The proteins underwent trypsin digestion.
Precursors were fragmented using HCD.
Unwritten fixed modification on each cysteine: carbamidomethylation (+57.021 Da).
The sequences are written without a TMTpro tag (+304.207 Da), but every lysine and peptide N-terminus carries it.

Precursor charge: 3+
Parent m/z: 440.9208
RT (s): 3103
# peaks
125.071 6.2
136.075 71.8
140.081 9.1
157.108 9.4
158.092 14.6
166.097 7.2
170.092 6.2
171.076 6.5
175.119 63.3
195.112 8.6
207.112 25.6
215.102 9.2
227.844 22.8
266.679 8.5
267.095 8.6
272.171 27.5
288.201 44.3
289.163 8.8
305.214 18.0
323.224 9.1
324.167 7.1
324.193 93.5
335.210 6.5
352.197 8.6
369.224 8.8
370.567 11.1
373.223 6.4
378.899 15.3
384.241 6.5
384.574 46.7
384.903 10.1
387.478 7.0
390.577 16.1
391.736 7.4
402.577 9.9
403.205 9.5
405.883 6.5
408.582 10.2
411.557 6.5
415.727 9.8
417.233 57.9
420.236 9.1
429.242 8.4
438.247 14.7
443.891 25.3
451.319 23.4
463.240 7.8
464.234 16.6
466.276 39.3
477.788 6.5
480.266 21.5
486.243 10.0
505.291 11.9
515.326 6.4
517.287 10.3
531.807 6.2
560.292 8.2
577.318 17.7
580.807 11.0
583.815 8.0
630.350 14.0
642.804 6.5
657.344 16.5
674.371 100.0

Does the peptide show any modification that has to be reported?
Nope.

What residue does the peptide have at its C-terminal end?
Residue: arginine (R).

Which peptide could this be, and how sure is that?
ARDPPPAHR
Assignment confidence: high

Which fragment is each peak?
175.119	y1
480.266	y4
577.318	y5
289.163	y5 2+
674.371	y6
266.679	b2 2+
324.193	b3 2+
505.291	b7 2+
157.108	y1-H2O
158.092	y1-NH3
463.240	y4-NH3
560.292	y5-NH3
657.344	y6-NH3
515.326	b2-NH3
630.350	b3-NH3
403.205	int. PPAH
305.214	cleaved tag

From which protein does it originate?
Mitochondrial carrier homolog 1 (MTCH1, Q9NZJ7), residues 40 to 48.

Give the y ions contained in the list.
y1, y4, y5 and y6.

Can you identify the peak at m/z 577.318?
That peak, m/z 577.318, is y5: the last 5 residues (PPAHR), charge 1+.

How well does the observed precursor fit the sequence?
theoretical_mz=440.9200; error=+1.7 ppm.